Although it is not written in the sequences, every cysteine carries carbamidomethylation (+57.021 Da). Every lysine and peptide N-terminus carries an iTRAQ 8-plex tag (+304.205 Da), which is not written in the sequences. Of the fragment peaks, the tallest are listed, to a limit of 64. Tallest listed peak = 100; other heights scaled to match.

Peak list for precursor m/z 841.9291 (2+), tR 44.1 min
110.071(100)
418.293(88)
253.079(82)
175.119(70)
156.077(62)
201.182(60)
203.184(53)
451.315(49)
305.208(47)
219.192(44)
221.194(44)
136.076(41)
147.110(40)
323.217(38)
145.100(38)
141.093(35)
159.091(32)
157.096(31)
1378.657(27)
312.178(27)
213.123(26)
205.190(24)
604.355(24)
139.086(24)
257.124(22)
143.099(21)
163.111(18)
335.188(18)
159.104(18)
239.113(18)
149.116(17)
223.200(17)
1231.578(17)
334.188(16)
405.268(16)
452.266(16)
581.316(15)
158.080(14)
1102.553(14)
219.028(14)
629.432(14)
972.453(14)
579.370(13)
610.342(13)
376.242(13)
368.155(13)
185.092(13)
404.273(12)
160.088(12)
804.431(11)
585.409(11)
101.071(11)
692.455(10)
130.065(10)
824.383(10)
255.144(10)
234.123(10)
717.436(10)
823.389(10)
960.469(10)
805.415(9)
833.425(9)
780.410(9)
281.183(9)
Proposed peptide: FEAAGIWYEHR
Probability: 0.99
Chemical formula: C72[13C]7H111N20[15N]O20; Precursor error: -4.9 ppm; Intensity explained: 21%; Cleavages seen: 6 of 10; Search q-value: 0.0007; Protein: isocitrate dehydrogenase (NADP(+)) (C7M84_010014, A0A3R7M382); Position in protein: 148-158; Species: Penaeus vannamei
Fragment ions:
* 110.071 = H immonium
* 175.119 = y1
* 136.076 = Y immonium
* 159.091 = W immonium
* 312.178 = y2
* 1231.578 = y10
* 581.316 = b2
* 1102.553 = y9
* 960.469 = y7
* 833.425 = precursor-NH3 2+
* 780.410 = b5

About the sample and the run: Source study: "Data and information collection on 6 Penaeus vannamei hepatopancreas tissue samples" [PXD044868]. The material is from Penaeus vannamei. The digesting enzyme was trypsin. The experiment used Q Exactive HF as its mass spectrometer.